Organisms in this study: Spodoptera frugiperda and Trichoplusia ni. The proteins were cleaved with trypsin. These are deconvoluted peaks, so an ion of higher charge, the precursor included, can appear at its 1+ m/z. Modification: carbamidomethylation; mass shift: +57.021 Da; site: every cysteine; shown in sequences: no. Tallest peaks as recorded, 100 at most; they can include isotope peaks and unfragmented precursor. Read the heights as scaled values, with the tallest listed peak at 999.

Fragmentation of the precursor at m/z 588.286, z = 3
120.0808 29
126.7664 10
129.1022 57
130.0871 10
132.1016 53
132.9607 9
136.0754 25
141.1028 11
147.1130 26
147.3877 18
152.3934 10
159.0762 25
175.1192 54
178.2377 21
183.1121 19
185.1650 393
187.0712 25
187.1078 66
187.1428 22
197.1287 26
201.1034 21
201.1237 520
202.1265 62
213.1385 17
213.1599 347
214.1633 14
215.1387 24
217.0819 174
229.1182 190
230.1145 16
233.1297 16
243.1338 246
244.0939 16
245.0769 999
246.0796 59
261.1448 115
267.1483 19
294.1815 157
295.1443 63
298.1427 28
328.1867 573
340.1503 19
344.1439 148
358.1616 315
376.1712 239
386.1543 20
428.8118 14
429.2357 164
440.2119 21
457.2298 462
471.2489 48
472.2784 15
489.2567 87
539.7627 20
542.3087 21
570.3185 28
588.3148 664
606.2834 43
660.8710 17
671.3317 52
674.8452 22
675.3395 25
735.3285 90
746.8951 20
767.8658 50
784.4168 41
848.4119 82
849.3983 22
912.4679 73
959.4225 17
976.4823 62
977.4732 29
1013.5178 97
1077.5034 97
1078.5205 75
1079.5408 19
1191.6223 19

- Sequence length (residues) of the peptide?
  15 residues long.

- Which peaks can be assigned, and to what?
  175.12 y1 +R | 606.28 y4 +M[Oxidation]FH | 735.33 y5 +E | 848.41 y6 +I | 976.48 y7 +Q | 1077.50 y8 +T | 674.85 y11^2 +GTL | 767.87 y13^2 +DA | 229.12 b2 +DL | 344.14 b3 +D | 671.33 y5-64 | 784.42 y6-64 | 912.47 y7-64 | 959.42 y7-17 | 1013.52 y8-64 | 201.12 a2 | 230.11 AGT internal | 244.09 DAG internal | 120.08 immonium F | 202.13 a2 13C

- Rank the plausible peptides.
  DLDAGTLTQIEM[Oxidation]FHR - 0.99

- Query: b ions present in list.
  b2 and b3.